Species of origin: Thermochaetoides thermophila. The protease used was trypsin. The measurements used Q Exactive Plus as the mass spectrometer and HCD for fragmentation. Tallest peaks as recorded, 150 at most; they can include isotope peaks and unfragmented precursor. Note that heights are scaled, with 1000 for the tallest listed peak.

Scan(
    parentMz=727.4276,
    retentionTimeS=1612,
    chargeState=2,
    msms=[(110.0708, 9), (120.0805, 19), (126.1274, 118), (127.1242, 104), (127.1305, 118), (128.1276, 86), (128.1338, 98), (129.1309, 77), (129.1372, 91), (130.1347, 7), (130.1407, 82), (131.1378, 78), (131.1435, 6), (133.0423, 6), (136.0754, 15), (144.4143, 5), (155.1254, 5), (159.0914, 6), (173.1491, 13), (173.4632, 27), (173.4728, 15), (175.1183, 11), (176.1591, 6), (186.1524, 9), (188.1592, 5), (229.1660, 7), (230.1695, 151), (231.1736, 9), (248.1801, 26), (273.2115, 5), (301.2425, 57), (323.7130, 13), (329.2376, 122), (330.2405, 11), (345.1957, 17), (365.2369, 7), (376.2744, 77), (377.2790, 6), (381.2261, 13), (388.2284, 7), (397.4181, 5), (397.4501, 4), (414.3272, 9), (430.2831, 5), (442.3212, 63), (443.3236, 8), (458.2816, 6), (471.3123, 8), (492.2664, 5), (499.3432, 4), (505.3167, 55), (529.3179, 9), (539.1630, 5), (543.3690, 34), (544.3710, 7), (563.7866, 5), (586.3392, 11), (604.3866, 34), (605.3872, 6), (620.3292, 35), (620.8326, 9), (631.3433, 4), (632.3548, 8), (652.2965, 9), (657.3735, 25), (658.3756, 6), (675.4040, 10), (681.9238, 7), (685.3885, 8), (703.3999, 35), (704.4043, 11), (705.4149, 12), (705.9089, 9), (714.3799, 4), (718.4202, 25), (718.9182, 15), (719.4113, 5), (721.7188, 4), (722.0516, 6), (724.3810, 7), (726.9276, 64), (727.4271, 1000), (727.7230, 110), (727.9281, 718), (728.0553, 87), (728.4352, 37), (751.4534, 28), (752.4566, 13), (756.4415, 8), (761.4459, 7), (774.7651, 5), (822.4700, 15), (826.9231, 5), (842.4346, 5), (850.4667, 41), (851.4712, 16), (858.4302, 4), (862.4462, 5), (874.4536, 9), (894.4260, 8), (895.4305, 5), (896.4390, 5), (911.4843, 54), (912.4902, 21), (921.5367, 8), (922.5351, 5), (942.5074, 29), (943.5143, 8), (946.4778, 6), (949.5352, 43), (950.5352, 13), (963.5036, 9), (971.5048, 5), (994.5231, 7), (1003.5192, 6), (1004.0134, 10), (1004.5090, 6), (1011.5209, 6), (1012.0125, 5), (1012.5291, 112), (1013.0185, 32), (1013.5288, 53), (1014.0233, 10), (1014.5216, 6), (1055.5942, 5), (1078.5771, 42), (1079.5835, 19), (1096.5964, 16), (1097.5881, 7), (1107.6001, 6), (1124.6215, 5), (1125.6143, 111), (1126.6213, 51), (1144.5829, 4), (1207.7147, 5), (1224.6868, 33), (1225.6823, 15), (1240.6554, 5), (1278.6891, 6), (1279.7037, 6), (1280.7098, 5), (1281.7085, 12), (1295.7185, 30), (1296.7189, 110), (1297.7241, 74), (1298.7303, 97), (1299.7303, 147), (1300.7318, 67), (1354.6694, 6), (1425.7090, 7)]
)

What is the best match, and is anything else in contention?
(tmt)-VLTC(cam)FVEK(tmt) [99%]

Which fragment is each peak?
727.4271 precursor++, 727.9281 precursor++ iso1, 230.1695 intact tag, 329.2376 b1, 126.1274 reporter ion, 127.1305 reporter ion, 1012.5291 y6, 1125.6143 y7, 127.1242 reporter ion, 128.1338 reporter ion, 129.1372 reporter ion, 128.1276 reporter ion, 130.1407 reporter ion, 131.1378 reporter ion, 129.1309 reporter ion, 376.2744 y1, 442.3212 b2, 301.2425 a1, 505.3167 y2, 911.4843 y5, 1013.5288 y6 iso1, 1126.6213 y7 iso1, 949.5352 b6, 1078.5771 b7, 850.4667 b5, 728.4352 precursor++ iso2, 703.3999 b4, 604.3866 y3, 543.3690 b3, 751.4534 y4, 718.4202 precursor-H2O++, 912.4902 y5 iso1, 1079.5835 b7 iso1, 120.0805 F immonium, 851.4712 b5 iso1, 718.9182 precursor-H2O++ iso1, 822.4700 a5, 752.4566 y4 iso1, 950.5352 b6 iso1, 330.2405 b1 iso1, 704.4043 b4 iso1, 675.4040 a4, 231.1736 intact tag iso1, 414.3272 a2, 443.3236 b2 iso1, 921.5367 a6, 685.3885 b4-H2O, 544.3710 b3 iso1, 130.1347 reporter ion, 994.5231 y6-H2O, 377.2790 y1 iso1, 605.3872 y3 iso1, 1107.6001 y7-H2O, 133.0423 C(cam) immonium, 131.1435 reporter ion, 922.5351 a6 iso1

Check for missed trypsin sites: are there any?
Zero missed sites.

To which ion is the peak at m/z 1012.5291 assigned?
The peak at m/z 1012.5291 is assigned to y6, which represents the last 6 residues (TCFVEK), charge 1+.